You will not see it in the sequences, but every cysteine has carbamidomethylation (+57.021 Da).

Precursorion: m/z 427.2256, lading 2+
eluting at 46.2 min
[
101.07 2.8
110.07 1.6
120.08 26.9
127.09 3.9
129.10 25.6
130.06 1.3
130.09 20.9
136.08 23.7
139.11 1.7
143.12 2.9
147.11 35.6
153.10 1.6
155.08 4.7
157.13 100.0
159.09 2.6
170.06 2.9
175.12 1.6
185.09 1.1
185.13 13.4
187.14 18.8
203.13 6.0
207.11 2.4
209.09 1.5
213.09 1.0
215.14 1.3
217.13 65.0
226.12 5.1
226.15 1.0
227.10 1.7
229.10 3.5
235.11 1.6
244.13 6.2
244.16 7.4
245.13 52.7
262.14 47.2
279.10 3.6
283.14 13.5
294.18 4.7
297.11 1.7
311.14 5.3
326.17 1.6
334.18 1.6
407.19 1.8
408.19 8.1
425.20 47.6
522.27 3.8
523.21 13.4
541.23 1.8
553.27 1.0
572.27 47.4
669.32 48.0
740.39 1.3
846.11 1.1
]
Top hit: ALPFYDK
Conf.: 0.99
PTMs: none
Formula: C42H60N8O11
Error: -1.8 ppm
Intensity explained: 86%
Cleavages seen: 5 of 6
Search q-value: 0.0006
Protein match: Cyclic nucleotide-binding domain-containing protein (HMPREF9195_00483, A0AA87NUK1)
Residues: 301-307
Measured neutral mass: 852.437 Da
Order not shown by the fragments: A1-L2
Assignments:
147.11  y1
262.14  y2
425.20  y3
572.27  y4
669.32  y5
185.13  b2
129.10  y1-H2O
130.09  y1-NH3
244.13  y2-H2O
407.19  y3-H2O
157.13  a2
217.13  int(PF-CO)
245.13  int(PF)
279.10  int(YD)
283.14  int(FY-CO)
311.14  int(FY)
408.19  int(PFY)
523.21  int(PFYD)
120.08  F immonium
136.08  Y immonium

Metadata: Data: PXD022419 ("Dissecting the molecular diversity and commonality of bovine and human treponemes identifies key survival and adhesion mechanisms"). Recorded for this sample: material: cell pellet. Cleaved with trypsin. Tandem mass spectra were obtained on Q Exactive.